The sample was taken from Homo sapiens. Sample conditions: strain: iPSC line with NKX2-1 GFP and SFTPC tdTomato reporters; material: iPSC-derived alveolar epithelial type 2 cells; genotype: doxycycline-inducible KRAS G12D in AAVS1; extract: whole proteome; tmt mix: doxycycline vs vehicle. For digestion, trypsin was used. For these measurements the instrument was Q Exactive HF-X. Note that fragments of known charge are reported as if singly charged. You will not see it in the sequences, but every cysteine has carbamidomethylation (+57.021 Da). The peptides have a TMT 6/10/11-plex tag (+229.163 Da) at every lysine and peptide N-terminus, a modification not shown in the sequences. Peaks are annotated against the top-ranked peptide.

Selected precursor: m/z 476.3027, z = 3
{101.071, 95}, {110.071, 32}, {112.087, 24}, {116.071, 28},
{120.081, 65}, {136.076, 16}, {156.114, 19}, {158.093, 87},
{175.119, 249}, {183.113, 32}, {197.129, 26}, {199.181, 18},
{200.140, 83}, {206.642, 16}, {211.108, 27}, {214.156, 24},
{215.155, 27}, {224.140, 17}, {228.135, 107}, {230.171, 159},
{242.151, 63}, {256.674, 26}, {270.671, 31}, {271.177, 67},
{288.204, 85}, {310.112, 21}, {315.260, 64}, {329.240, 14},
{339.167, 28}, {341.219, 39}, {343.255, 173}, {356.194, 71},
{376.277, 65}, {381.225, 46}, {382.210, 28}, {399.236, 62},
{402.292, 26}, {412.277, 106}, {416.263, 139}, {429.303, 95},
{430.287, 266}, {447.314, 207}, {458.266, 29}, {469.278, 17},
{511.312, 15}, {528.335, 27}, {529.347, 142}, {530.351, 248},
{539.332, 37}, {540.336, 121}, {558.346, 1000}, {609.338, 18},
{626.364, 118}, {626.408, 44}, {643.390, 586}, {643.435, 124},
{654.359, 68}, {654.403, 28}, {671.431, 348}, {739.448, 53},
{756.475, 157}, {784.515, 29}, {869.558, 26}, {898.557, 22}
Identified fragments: 175.119 y1+, 288.204 y2+, 416.263 y3+, 529.347 y4+, 643.390 y5+, 756.475 y6+, 869.558 y7+, 343.255 b1+, 430.287 b2+, 558.346 b3+, 671.431 b4+, 784.515 b5+, 898.557 b6+, 158.093 y1-NH3+, 271.177 y2-NH3+, 399.236 y3-NH3+, 626.364 y5-NH3+, 739.448 y6-NH3+, 412.277 b2-H2O+, 540.336 b3-H2O+, 654.403 b4-NH3+, 315.260 a1+, 402.292 a2+, 530.351 a3+, 643.435 a4+, 200.140 int. LN-CO, 214.156 int. QL-CO, 228.135 int. LN, 242.151 int. QL, 341.219 int. LLN, 356.194 int. NLQ, 469.278 int. QLLN, 101.071 imm Q, 112.087 imm R-NH3, 230.171 cleaved tag
Candidate: LSQLLNLQLR [0.99]
Share of listed intensity explained: 82%; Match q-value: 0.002; Protein: Sortilin-related receptor (SORL1, Q92673); Neutral mass: 1425.886 Da; Order taken from the database: none